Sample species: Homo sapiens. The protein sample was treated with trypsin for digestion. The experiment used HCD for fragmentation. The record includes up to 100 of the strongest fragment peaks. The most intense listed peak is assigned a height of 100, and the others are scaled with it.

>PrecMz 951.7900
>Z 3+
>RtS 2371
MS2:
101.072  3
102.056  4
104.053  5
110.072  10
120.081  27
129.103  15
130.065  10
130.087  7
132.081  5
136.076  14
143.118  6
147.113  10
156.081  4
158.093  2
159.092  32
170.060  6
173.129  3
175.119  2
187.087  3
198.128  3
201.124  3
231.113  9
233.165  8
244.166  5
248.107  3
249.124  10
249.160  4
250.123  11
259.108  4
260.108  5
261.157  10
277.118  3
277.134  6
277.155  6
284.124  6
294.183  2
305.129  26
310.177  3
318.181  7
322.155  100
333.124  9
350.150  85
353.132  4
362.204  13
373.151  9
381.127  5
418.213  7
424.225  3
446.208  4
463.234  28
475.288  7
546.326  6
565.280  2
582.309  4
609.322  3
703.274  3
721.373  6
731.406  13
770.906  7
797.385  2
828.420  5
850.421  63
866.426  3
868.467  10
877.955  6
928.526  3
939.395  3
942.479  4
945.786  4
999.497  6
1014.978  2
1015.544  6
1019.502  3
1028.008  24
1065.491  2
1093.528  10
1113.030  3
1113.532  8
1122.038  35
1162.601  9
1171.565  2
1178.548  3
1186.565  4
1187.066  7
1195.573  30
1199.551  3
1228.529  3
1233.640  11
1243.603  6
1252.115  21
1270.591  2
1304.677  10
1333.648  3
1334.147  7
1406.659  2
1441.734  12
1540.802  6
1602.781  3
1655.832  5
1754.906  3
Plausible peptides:
1. WYLFGMGNEVDVHAAFFHGQALTNK as its M+1 isotope, probability 90%
Modifications: none; Molecular formula: C133H186N34O35S; Calculated monoisotopic mass: 2851.3541 Da; Intensity explained: 69%; Backbone bonds with an ion: 22 of 24; Organism: Homo sapiens
Peak assignments: 101.072 = imm(Q) | 102.056 = imm(E) | 104.053 = imm(M) | 110.072 = imm(H) | 120.081 = imm(F) | 129.103 = y1-H2O | 130.087 = y1-NH3 | 136.076 = imm(Y) | 147.113 = y1 | 159.092 = imm(W) | 249.160 = int(YL-CO) | 261.157 = y2 | 277.155 = int(YL) | 318.181 = int(LFG) | 322.155 = a2 | 350.150 = b2 | 362.204 = y3 | 424.225 = int(YLF) | 463.234 = b3 | 475.288 = y4 | 546.326 = y5 | 721.373 = y13(2+) | 731.406 = y7 | 770.906 = y14(2+) | 797.385 = y22(3+) | 828.420 = y15(2+) | 868.467 = y8 | 877.955 = y16(2+) | 942.479 = y17(2+) | 945.786 = parent-NH3(3+) | 999.497 = y18(2+) | 1019.502 = y19-NH3(2+) | 1028.008 = y19(2+) | 1093.528 = y20(2+) | 1113.030 = y21-H2O(2+) | 1113.532 = y21-NH3(2+) | 1122.038 = y21(2+) | 1162.601 = y10 | 1186.565 = y22-H2O(2+) | 1187.066 = y22-NH3(2+) | 1195.573 = y22(2+) | 1233.640 = y11 | 1243.603 = y23-NH3(2+) | 1252.115 = y23(2+) | 1304.677 = y12 | 1333.648 = y24(2+) | 1334.147 = y24(2+) 13C | 1441.734 = y13 | 1540.802 = y14 | 1655.832 = y15 | 1754.906 = y16